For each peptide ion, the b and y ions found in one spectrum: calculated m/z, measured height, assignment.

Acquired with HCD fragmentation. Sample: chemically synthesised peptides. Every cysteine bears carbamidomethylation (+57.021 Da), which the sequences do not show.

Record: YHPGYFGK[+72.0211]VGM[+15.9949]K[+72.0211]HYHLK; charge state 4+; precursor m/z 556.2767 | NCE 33
(147.113,30) "y1", (260.197,27) "y2", (301.130,100) "b2", (397.256,24) "y3",
(398.182,3) "b3", (400.878,4) "y9+++", (449.251,3) "y6++", (455.204,14) "b4",
(467.583,5) "y10+++", (511.740,3) "b8++", (522.768,9) "y7++", (535.613,3) "y12+++",
(551.279,80) "y8++", (560.319,22) "y4", (600.813,69) "y9++", (618.267,56) "b5",
(697.378,52) "y5", (700.871,16) "y10++", (729.382,35) "y11++", (765.336,9) "b6",
(802.916,3) "y12++", (822.357,8) "b7", (897.494,13) "y6", (913.422,3) "b14++",
(1022.473,13) "b8", (1044.530,4) "y7", (1101.551,23) "y8", (1200.619,12) "y9"

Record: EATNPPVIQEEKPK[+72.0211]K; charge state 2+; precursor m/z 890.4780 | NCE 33
(147.113,3) "y1", (201.087,5) "b2", (302.135,3) "b3", (347.229,6) "y2",
(416.178,4) "b4", (444.282,20) "y3", (513.230,2) "b5", (572.377,5) "y4",
(634.366,9) "y10++", (682.893,100) "y11++", (701.419,3) "y5", (739.914,3) "y12++",
(830.462,4) "y6", (958.520,8) "y7", (1071.604,12) "y8", (1170.673,4) "y9",
(1267.726,27) "y10", (1364.778,35) "y11", (1478.821,2) "y12"

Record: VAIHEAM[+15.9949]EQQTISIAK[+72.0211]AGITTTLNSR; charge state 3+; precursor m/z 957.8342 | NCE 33
(171.113,2) "b2", (175.119,8) "y1", (262.151,5) "y2", (284.197,1) "b3",
(311.171,1) "b6++", (376.194,8) "y3", (421.256,3) "b4", (449.210,2) "b8++",
(489.278,6) "y4", (513.240,7) "b9++", (550.298,6) "b5", (577.269,10) "b10++",
(590.326,9) "y5", (617.344,1) "y11++", (621.336,6) "b6", (627.793,18) "b11++",
(684.335,2) "b12++", (691.373,17) "y6", (727.851,5) "b13++", (768.371,9) "b7",
(792.421,45) "y7", (819.911,1) "b15++", (897.413,9) "b8", (905.505,15) "y8",
(962.527,100) "y9", (1025.472,17) "b9", (1033.564,63) "y10", (1153.531,11) "b10",
(1233.680,30) "y11", (1254.578,7) "b11", (1304.717,34) "y12", (1367.662,10) "b12",
(1417.801,5) "y13", (1454.694,3) "b13", (1504.833,14) "y14", (1567.778,2) "b14",
(1617.917,2) "y15", (1638.816,6) "b15"

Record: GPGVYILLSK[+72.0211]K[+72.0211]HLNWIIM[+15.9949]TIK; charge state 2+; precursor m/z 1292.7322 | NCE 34
(147.113,15) "y1", (155.081,11) "b2", (212.103,15) "b3", (813.487,45) "b8",
(900.519,54) "b9", (1100.635,100) "b10", (1300.751,80) "b11"

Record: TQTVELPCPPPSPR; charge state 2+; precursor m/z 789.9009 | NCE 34
(175.119,8) "y1", (230.114,27) "b2", (272.172,5) "y2", (331.161,11) "b3",
(430.230,2) "b4", (454.226,3) "y8++", (456.257,3) "y4", (553.309,6) "y5",
(559.272,3) "b5", (650.362,27) "y6", (810.393,4) "y7", (907.445,100) "y8",
(1020.530,20) "y9", (1123.545,2) "b10", (1149.572,27) "y10", (1248.641,13) "y11",
(1349.688,15) "y12"

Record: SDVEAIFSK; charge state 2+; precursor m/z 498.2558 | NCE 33
(147.113,16) "y1", (203.066,69) "b2", (234.145,52) "y2", (247.652,1) "y4++",
(302.135,17) "b3", (381.213,88) "y3", (397.226,1) "y7++", (431.177,4) "b4",
(494.297,27) "y4", (502.214,5) "b5", (565.334,77) "y5", (615.298,1) "b6",
(694.377,100) "y6", (793.445,51) "y7", (908.472,9) "y8"

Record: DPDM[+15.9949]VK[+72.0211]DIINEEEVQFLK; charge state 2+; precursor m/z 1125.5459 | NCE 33
(147.113,54) "y1", (213.087,75) "b2", (328.114,73) "b3", (407.265,59) "y3",
(475.149,100) "b4", (889.361,57) "b7", (1021.520,45) "y8", (1248.647,78) "y10"

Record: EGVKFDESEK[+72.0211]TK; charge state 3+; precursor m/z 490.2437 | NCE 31
(147.113,83) "y1", (224.642,4) "y3++", (248.160,51) "y2", (281.155,1) "b5++",
(289.163,2) "y4++", (332.679,28) "y5++", (397.201,15) "y6++", (448.277,100) "y3",
(528.248,5) "y8++", (577.319,75) "y4", (592.296,21) "y9++", (641.830,3) "y10++",
(664.351,91) "y5", (670.341,14) "y11++", (676.330,2) "b6", (793.394,13) "y6",
(892.405,1) "b8", (908.421,6) "y7", (1021.447,2) "b9", (1055.489,7) "y8"

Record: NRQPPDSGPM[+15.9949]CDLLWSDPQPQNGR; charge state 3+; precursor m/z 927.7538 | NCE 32
(175.119,29) "y1", (200.109,4) "b3++", (232.140,1) "y2", (271.151,26) "b2",
(286.151,7) "y5++", (346.183,6) "y3", (398.707,2) "y7++", (399.210,62) "b3",
(475.228,5) "b9++", (571.295,81) "y5", (592.776,2) "y10++", (699.353,7) "y6",
(708.342,29) "b6", (742.816,4) "b13++", (795.374,9) "b7", (796.406,100) "y7",
(852.396,4) "b8", (911.433,19) "y8", (916.906,2) "y15++", (965.433,3) "y16++",
(998.465,38) "y9", (1094.973,1) "y19++", (1096.484,2) "b10", (1105.983,1) "b19++",
(1184.544,23) "y10", (1256.515,4) "b11", (1297.628,6) "y11"

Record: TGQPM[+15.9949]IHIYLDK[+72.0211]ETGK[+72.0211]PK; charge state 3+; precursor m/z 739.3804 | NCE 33
(147.113,18) "y1", (159.076,43) "b2", (244.166,100) "y2", (251.155,10) "y4++",
(287.135,30) "b3", (301.679,2) "y5++", (384.188,2) "b4", (391.187,4) "b7++",
(444.282,9) "y3", (466.258,2) "y7++", (501.303,19) "y4", (523.772,2) "y8++",
(531.223,2) "b5", (602.351,37) "y5", (644.307,2) "b6", (731.393,25) "y6",
(781.366,5) "b7", (786.917,5) "y12++", (843.459,2) "y13++", (894.450,4) "b8",
(931.509,20) "y7", (965.503,11) "y15++", (1029.532,2) "y16++", (1046.536,27) "y8",
(1159.620,16) "y9", (1285.625,4) "b11", (1322.684,24) "y10", (1435.768,10) "y11",
(1572.827,5) "y12"

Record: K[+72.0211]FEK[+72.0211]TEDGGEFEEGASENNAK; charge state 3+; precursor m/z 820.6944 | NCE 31
(147.113,44) "y1", (218.150,23) "y2", (332.193,10) "y3", (348.192,24) "b2",
(446.236,30) "y4", (454.224,12) "b6++", (477.234,33) "b3", (568.759,21) "b9++",
(575.278,10) "y5", (633.280,7) "b10++", (662.310,64) "y6", (677.350,21) "b4",
(691.297,2) "y13++", (733.348,21) "y7", (771.336,13) "b12++", (790.369,100) "y8",
(892.366,6) "y17++", (907.441,12) "b6", (919.412,57) "y9", (1022.468,48) "b7",
(1048.454,21) "y10", (1136.511,4) "b9", (1195.523,1) "y11", (1265.553,31) "b10",
(1412.622,5) "b11"

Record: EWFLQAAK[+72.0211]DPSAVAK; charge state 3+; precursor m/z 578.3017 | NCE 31
(147.113,14) "y1", (159.113,1) "y3++", (218.150,26) "y2", (238.147,2) "y5++",
(286.674,19) "y6++", (316.129,11) "b2", (317.218,7) "y3", (388.255,11) "y4",
(444.245,19) "y8++", (463.198,22) "b3", (475.287,10) "y5", (479.764,5) "y9++",
(515.282,3) "y10++", (572.340,100) "y6", (576.282,16) "b4", (687.367,51) "y7",
(704.340,10) "b5", (758.378,6) "b13++", (775.377,13) "b6", (846.414,9) "b7",
(887.483,31) "y8", (958.520,16) "y9", (1029.557,9) "y10"

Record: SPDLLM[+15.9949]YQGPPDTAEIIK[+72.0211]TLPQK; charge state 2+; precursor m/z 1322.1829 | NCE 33
(147.113,7) "y1", (185.092,8) "b2", (300.119,51) "b3", (372.224,100) "y3",
(413.203,42) "b4", (485.308,14) "y4", (526.287,25) "b5", (586.356,9) "y5",
(673.323,17) "b6", (786.472,18) "y6", (836.386,10) "b7", (899.556,13) "y7",
(1622.900,12) "y14", (1679.921,10) "y15"

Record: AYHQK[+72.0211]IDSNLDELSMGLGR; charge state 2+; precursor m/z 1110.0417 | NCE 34
(175.119,44) "y1", (232.140,11) "y2", (235.108,4) "b2", (345.224,5) "y3",
(372.167,100) "b3", (402.246,22) "y4", (500.225,50) "b4", (533.286,13) "y5",
(620.318,27) "y6", (700.341,64) "b5", (733.403,22) "y7", (813.425,25) "b6",
(862.445,53) "y8", (928.452,16) "b7", (977.472,22) "y9", (992.991,26) "y17++",
(1090.556,19) "y10", (1204.599,21) "y11", (1242.611,6) "b10", (1291.631,87) "y12",
(1357.638,5) "b11", (1406.658,85) "y13", (1486.681,5) "b12", (1519.742,61) "y14",
(1719.858,45) "y15", (1847.917,20) "y16"